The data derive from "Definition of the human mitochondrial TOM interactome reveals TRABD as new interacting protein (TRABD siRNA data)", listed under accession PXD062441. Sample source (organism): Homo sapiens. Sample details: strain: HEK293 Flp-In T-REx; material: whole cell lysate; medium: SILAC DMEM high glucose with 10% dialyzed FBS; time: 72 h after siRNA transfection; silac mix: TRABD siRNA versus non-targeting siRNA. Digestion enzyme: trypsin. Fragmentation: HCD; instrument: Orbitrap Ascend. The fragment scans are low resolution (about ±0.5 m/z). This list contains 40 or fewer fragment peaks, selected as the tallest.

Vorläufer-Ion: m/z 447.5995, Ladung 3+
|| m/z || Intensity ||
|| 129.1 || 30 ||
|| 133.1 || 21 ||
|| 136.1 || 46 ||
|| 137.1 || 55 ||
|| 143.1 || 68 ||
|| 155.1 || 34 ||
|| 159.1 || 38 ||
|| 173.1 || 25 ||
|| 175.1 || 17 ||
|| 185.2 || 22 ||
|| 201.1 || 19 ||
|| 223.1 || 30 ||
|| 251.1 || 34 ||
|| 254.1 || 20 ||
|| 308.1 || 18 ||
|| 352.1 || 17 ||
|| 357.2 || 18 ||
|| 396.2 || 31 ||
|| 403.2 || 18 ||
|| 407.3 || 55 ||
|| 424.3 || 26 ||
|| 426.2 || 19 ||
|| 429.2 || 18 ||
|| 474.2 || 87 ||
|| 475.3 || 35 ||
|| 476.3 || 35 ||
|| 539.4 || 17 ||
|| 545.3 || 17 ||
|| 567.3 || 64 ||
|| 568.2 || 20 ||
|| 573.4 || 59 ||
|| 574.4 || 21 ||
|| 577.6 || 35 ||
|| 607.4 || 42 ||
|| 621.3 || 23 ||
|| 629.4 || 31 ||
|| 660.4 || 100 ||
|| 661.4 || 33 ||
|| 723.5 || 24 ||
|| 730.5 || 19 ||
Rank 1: VSLANLK(+8.01)PNPGSK(+8.01)
Certainty: very high, 99%
Calculated mass: 1339.7794 Da
Precursor mass error: -2.1 ppm
Backbone bonds with an ion: 5 of 12
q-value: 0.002
From protein: Large ribosomal subunit protein uL15m (MRPL15, Q9P015)
Location: 22-34
Interpreted peaks: 137.1 = y1-H2O, 155.1 = y1, 159.1 = a2, 396.2 = y4, 429.2 = y8++, 607.4 = y6, 621.3 = y12++